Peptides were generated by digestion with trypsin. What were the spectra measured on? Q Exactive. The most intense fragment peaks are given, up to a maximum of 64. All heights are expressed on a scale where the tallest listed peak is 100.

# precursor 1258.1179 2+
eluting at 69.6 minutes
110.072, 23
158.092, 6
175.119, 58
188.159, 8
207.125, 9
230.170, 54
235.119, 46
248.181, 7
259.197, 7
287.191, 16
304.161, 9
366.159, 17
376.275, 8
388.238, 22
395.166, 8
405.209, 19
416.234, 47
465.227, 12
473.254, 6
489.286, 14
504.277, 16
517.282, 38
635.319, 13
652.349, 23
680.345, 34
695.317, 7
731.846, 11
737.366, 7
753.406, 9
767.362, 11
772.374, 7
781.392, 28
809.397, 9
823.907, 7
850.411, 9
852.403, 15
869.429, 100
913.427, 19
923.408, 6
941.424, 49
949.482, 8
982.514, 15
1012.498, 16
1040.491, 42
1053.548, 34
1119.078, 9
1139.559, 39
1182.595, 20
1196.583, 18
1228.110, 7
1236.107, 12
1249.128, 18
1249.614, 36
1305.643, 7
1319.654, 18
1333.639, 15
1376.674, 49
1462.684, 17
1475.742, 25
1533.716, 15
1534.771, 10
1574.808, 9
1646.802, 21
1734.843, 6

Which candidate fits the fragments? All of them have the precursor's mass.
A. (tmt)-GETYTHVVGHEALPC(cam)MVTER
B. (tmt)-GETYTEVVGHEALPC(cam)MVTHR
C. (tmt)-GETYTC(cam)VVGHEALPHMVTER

C, i.e. (tmt)-GETYTC(cam)VVGHEALPHMVTER. Looking at matched b and y ions, we get 11 for A, 7 for B and 31 for C.

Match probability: 99%
Annotation: 869.43 y7 | 175.12 y1 | 230.17 intact tag | 941.42 b6 | 1376.67 y12 | 416.23 b2 | 235.12 int(PH) | 1040.49 b7 | 1139.56 b8 | 517.28 b3 | 1249.61 prec-NH3^2+ | 1053.55 y9 | 680.35 b4 | 781.39 b5 | 1475.74 y13 | 110.07 Imm-H | 652.35 a4 | 388.24 a2 | 1646.80 b13 | 1182.60 y10 | 405.21 y3 | 913.43 a6 | 1196.58 b9 | 1319.65 y11 | 1462.68 b11 | 366.16 int(PHM) | 287.19 b1 | 1012.50 a7 | 504.28 y4 | 1333.64 b10 | 982.51 y8 | 1533.72 b12 | 852.40 y7-NH3 | 489.29 a3 | 635.32 y5 | 465.23 int(PHMV) | 731.85 b11^2+ | 767.36 b12^2+ | 304.16 y2 | 207.13 int(PH-CO) | 1574.81 y14 | 395.17 int(GHEA) | 1305.64 a10 | 259.20 a1 | 695.32 int(PHMVTE) | 772.37 y6 | 823.91 b13^2+ | 1734.84 y15 | 158.09 y1-NH3 | 923.41 b6-H2O